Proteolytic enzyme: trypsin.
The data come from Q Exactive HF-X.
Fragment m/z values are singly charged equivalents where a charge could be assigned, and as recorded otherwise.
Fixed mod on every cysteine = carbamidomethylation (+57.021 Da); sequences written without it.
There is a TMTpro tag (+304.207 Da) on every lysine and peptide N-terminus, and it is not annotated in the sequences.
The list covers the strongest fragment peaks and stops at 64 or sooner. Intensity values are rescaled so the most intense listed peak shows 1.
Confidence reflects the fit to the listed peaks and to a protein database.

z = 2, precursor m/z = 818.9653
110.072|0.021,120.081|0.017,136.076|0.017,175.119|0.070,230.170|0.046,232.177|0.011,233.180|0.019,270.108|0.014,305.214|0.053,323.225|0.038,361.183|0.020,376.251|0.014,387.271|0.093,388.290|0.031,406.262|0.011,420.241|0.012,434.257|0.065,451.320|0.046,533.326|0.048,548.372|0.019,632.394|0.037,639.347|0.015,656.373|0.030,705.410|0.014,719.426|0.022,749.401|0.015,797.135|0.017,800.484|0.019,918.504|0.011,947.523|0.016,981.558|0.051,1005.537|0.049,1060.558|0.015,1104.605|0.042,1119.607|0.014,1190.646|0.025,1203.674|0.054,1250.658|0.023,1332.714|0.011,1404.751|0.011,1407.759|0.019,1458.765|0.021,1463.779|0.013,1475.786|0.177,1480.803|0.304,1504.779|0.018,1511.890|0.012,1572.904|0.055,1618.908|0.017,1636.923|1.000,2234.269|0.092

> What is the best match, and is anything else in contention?
1. EVVSVYPGDVLR	0.99

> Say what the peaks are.
y1+: 175.119
y3+: 387.271
y6+: 656.373
y8+: 918.504
y9+: 1005.537
y10+: 1104.605
y11+: 1203.674
b1+: 434.257
b2+: 533.326
b3+: 632.394
b4+: 719.426
b6+: 981.558
b9+: 1250.658
y6-NH3+: 639.347
b5-H2O+: 800.484
a1+: 406.262
precursor+: 1636.923
internal PGD: 270.108
imm(Y): 136.076
intact tag: 305.214